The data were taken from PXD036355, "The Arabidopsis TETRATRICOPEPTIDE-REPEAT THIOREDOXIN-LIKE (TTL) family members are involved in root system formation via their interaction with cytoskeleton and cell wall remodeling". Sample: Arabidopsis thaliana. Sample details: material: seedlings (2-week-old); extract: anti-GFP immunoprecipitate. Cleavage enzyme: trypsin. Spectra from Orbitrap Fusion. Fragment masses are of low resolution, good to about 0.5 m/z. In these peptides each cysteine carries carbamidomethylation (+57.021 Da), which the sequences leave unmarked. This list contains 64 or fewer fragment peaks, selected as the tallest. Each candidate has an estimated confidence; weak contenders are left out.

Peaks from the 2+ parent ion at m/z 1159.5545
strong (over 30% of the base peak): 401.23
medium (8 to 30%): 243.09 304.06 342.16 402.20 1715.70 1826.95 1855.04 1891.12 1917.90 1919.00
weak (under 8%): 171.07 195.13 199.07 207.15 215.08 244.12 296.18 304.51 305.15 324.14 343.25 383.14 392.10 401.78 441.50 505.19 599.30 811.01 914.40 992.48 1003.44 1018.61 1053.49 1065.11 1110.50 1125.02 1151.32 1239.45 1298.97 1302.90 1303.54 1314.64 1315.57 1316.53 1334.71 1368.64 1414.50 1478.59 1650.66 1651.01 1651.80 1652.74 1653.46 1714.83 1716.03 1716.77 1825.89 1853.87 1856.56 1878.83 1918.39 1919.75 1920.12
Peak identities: y2 +TS at 207.15, y3 +P at 304.06, y4 +P at 401.23, y15 at 1714.83, b2 +EL at 243.09, b3 +V at 342.16, b16 at 1917.90, y4-18 at 383.14, b3-18 at 324.14, a2 at 215.08
Best match: ELVVYPADEPM(ox)RESWVPPTS (65%) or ELVVYPADEPMRESW(ox)VPPTS (20%)
The site of the modification is ambiguous.
Measured neutral mass: 2317.094 Da